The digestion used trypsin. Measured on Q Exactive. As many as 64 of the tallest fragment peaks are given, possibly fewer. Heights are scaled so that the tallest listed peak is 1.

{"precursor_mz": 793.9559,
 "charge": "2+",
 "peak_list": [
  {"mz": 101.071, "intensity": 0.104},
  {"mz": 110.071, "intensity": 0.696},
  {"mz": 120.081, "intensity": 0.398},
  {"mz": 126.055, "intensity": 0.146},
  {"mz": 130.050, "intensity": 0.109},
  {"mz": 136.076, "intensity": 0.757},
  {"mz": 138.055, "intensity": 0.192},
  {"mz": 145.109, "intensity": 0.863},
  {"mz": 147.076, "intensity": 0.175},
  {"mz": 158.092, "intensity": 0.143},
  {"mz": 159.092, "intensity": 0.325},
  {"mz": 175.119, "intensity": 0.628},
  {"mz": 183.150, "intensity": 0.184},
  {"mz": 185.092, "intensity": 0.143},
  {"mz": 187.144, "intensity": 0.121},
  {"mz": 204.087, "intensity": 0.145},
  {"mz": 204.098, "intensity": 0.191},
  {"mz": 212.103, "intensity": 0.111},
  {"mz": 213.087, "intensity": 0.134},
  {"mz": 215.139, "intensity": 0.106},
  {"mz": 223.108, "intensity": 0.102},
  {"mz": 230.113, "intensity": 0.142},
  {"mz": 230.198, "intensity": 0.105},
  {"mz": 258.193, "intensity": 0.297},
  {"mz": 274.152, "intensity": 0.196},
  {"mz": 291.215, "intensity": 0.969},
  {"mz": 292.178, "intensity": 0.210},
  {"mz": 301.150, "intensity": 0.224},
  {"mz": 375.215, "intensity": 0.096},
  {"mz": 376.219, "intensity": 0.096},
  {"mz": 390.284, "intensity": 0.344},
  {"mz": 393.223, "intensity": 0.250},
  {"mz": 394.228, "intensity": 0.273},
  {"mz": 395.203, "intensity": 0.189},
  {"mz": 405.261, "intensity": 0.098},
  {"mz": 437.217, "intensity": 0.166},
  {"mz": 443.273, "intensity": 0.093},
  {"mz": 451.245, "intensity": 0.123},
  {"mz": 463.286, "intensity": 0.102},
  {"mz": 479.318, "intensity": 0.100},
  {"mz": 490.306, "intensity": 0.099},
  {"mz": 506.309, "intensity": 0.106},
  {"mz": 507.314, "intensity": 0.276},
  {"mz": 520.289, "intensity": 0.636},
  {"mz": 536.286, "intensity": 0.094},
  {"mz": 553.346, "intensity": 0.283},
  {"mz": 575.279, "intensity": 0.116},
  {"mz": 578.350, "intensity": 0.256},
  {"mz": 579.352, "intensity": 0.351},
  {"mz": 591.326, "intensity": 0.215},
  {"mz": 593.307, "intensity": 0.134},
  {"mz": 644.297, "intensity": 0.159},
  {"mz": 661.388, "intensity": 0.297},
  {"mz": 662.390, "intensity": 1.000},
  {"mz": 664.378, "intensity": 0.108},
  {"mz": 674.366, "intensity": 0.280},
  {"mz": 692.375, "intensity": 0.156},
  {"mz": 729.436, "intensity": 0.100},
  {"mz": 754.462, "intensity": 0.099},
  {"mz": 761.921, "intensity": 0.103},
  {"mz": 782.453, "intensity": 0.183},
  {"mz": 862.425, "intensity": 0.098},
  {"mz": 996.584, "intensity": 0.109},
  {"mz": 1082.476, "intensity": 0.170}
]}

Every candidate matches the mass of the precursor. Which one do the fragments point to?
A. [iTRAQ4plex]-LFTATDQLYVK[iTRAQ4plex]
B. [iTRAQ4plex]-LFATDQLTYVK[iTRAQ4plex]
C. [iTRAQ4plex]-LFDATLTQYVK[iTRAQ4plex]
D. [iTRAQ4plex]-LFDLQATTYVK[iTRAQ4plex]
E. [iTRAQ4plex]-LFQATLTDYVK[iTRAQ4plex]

C

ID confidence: confident, 99%
Peak labels:
immonium Q	101.071
immonium F	120.081
immonium Y	136.076
tag ion	145.109
a1	230.198
b1	258.193
y1	291.215
y2	390.284
b2	405.261
b3	520.289
y3	553.346
b4	591.326
y4-17	664.378
b5-18	674.366
b5	692.375
y5	782.453
y7	996.584